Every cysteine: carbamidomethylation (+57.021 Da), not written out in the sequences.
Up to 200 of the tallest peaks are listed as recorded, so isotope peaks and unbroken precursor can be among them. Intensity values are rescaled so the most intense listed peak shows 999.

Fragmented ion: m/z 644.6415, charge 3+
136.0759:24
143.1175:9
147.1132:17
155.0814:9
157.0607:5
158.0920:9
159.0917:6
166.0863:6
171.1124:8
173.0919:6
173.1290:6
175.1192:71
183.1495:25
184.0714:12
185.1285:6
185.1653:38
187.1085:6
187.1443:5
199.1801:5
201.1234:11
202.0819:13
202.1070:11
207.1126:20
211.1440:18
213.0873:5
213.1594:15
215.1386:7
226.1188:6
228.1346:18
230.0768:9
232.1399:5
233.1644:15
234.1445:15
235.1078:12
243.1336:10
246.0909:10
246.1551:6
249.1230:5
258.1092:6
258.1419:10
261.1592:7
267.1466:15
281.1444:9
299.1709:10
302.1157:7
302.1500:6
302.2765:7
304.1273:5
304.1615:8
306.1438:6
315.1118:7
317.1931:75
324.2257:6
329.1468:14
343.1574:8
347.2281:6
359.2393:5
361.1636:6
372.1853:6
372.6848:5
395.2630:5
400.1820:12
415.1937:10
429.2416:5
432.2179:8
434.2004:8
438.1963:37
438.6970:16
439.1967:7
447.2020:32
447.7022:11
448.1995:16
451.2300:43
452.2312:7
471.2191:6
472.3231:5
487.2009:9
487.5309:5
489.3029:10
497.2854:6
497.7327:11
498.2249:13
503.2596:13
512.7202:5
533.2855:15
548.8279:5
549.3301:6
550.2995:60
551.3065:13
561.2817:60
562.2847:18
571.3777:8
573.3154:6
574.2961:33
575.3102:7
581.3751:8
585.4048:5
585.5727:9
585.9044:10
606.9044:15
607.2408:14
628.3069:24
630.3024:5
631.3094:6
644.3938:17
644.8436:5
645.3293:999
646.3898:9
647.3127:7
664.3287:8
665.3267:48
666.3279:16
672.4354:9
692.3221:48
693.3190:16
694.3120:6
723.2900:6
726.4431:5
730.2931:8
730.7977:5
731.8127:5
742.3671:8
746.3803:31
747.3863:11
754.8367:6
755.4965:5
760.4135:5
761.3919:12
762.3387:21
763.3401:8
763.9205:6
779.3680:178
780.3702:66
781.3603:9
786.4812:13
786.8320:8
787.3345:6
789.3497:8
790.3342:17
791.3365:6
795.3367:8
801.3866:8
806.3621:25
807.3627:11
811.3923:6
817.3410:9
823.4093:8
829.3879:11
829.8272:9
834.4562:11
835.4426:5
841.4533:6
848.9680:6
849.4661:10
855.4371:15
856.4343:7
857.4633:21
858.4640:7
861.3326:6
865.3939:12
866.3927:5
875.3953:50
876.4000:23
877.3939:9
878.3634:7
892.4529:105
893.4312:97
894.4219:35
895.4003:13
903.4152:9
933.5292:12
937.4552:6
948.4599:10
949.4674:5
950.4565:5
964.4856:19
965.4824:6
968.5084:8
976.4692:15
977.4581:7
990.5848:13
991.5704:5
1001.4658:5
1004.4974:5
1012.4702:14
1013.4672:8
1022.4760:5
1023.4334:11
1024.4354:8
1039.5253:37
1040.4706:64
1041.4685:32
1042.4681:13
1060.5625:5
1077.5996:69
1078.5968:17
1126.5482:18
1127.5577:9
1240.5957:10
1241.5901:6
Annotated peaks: 158.0920 y1-NH3, 173.1290 int. SI-CO, 175.1192 y1, 184.0714 int. NS-H2O, 201.1234 int. SI, 202.0819 int. NS, 207.1126 int. SF-CO, 226.1188 y3++, 228.1346 int. IN, 230.0768 int. ND, 233.1644 int. FI-CO, 235.1078 int. SF, 246.0909 int. MN, 261.1592 int. FI, 281.1444 b5++, 304.1615 y2, 329.1468 int. NDV, 343.1574 b3-H2O, 361.1636 b3, 434.2004 y3-NH3, 438.1963 b8-H2O++, 438.6970 b8-H2O++ iso1, 439.1967 b8-H2O++ iso2, 447.2020 b8++, 447.7022 b8++ iso1, 448.1995 b4, 451.2300 y3, 452.2312 y3 iso1, 497.2854 b5-CH4SO, 533.2855 a5, 550.2995 y4, 551.3065 y4 iso1, 561.2817 b5, 562.2847 b5 iso1, 647.3127 y5-H2O, 664.3287 a6, 665.3267 y5, 666.3279 y5 iso1, 692.3221 b6, 693.3190 b6 iso1, 742.3671 b7-CH4SO, 762.3387 y6-NH3, 763.3401 y6-NH3 iso1, 779.3680 y6, 780.3702 y6 iso1, 806.3621 b7, 807.3627 b7 iso1, 892.4529 y7, 976.4692 b9-CH4SO, 1012.4702 a9, 1013.4672 a9 iso1, 1023.4334 b9-NH3, 1024.4354 b9-NH3 iso1, 1039.5253 y8, 1040.4706 b9, 1041.4685 b9 iso1, 1042.4681 b9 iso2, 1126.5482 y9, 1127.5577 y9 iso1, 1240.5957 y10, 1241.5901 y10 iso1
Likeliest peptide: RGM[Oxidation]SIMNSFINDVFER (0.99)
Chemical formula: C82H130N24O26S2 | Monoisotopic mass: 1930.9030 Da | Precursor mass error: -0.1 ppm | Cleavages seen: 13 of 15 | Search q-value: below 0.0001 | Precursor neutral mass: 1930.903 Da
Probably mixed in: VLSGFNSLLLAR/2 at m/z 645.38, with 213.1594 b2, 246.1551 y2, 359.2393 y3, 472.3231 y4, 585.4048 y5, 786.4812 y7, 1077.5996 y10

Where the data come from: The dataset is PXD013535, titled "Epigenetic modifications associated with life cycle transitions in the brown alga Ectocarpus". Taxon: Ectocarpus siliculosus. Experimental condition: strain: Ec32; material: histones from isolated nuclei; extract: acid-extracted histones, SDS-PAGE gel band, protease digest. Digest: trypsin. For these measurements the instrument was Q Exactive HF-X and fragmentation was done by HCD.